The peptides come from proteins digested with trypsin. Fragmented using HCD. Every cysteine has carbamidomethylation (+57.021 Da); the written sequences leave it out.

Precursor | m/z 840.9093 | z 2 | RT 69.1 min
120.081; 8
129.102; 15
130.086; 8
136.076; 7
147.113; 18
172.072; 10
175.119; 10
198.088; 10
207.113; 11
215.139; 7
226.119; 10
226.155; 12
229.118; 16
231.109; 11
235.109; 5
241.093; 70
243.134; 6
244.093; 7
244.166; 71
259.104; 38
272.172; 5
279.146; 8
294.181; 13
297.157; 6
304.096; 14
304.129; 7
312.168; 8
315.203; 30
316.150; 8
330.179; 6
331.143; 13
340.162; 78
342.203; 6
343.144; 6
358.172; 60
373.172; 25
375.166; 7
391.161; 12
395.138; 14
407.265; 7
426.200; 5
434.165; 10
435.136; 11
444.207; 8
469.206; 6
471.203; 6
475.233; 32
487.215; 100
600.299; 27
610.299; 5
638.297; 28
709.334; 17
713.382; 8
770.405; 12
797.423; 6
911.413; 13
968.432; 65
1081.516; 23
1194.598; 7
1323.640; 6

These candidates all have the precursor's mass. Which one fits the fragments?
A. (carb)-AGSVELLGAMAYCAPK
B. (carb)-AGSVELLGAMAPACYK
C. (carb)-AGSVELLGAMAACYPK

A = (carb)-AGSVELLGAMAYCAPK.

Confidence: 99%
Fragment assignments: 487.215 is b5, 340.162 is b4-H2O, 244.166 is y2, 241.093 is b3-H2O, 968.432 is y9, 358.172 is b4, 259.104 is b3, 475.233 is y4, 315.203 is y3, 638.297 is y5, 600.299 is b6, 373.172 is internal GSVE, 1081.516 is y10, 147.113 is y1, 709.334 is y6, 229.118 is internal VE, 129.102 is y1-H2O, 395.138 is internal AYC, 911.413 is y8, 331.143 is internal GAMA, 226.155 is y2-H2O, 770.405 is b8, 207.113 is internal AY-CO, 231.109 is a3, 172.072 is b2, 316.150 is internal SVE, 713.382 is b7, 130.086 is y1-NH3, 215.139 is internal EL-CO, 136.076 is imm. Y, 1194.598 is y11, 330.179 is a4, 1323.640 is y12, 342.203 is internal VEL, 243.134 is internal EL, 469.206 is b5-H2O, 235.109 is internal AY